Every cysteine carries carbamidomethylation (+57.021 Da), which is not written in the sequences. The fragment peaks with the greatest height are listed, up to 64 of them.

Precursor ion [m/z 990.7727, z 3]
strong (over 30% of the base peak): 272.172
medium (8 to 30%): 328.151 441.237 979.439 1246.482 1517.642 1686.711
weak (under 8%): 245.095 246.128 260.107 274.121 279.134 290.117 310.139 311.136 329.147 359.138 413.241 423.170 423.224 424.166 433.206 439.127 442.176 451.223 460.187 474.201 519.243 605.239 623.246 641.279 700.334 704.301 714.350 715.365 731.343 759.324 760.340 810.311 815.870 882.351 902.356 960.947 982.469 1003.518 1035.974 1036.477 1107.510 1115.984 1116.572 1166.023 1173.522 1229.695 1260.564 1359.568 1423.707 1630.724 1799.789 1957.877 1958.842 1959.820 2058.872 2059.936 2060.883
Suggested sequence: SAMSTYVCLPTELPCSPTSSNHYDPR, 90%
Chemical formula: C125H192N34O44S3; Calculated mass: 2969.2994 Da; Share of listed intensity explained: 64%; Backbone bonds with an ion: 9 of 25; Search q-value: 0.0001; From protein: Uncharacterized protein (NEMVEDRAFT_v1g244012, A7SAP7); Location: 229-254; Neutral mass: 2969.296 Da; Stretches of unproven order: S1-M3, S4-V7, P10-E12, P14-C15, P17-D24, P25-R26
Ions assigned: int(CL-CO) = 246.128; int(VC) = 260.107; y(2) = 272.172; int(CL) = 274.121; b(3) = 290.117; int(PTE-H2O) = 310.139; int(PTE) = 328.151; b(4)-H2O = 359.138; int(YVC) = 423.170; int(LPTE) = 441.237; int(PCSP) = 442.176; b(5)-H2O = 460.187; b(6)-H2O = 623.246; y(13)^2 = 759.324; y(14)^2 = 815.870; b(8)-H2O = 882.351; y(17)^2 = 979.439; y(18)^2 = 1035.974; y(18)^2 M+1 = 1036.477; y(19)^2 = 1115.984; y(10) = 1173.522; y(11) = 1260.564; y(13) = 1517.642; y(14) = 1630.724; y(17) = 1957.877

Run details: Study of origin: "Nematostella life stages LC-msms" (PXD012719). The sample is from Nematostella vectensis. The peptides result from digestion with trypsin. Fragmentation was carried out by HCD, with Q Exactive as the instrument.